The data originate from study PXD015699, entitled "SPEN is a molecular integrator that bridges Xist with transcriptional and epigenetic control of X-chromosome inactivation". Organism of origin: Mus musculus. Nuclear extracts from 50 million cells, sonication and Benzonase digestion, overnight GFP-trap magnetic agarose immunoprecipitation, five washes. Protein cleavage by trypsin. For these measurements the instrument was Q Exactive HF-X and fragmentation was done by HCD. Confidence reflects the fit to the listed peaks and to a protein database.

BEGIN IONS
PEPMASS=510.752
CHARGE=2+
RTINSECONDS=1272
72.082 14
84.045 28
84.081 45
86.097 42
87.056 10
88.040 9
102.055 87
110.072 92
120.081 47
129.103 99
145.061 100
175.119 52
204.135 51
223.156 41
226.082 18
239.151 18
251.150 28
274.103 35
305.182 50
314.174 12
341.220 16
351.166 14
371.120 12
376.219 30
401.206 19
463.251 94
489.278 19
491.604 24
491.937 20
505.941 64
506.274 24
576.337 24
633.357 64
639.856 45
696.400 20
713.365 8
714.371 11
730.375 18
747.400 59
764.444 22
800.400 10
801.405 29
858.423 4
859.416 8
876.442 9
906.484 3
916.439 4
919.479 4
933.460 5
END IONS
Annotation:
- 84.045: imm. E-H2O
- 84.081: imm. K-NH3
- 86.097: imm. L/I
- 87.056: imm. N
- 102.055: imm. E
- 129.103: y1-H2O
- 145.061: b2
- 204.135: y2
- 274.103: b3
- 305.182: y3
- 371.120: b4-NH3
- 376.219: y4
- 463.251: y5
- 576.337: y6
- 633.357: y7
- 730.375: y8-NH3
- 747.400: y8
- 859.416: y9-NH3
- 876.442: y9
- 916.439: y10-NH3
- 933.460: y10
Proposed peptides: {"SGENGLSATGK": 0.99}
Formula: C40H69N13O18
Share of listed intensity explained: 56%
Cleavages seen: 9 of 10
Species: Mus musculus
Order not shown by the fragments: G10-K11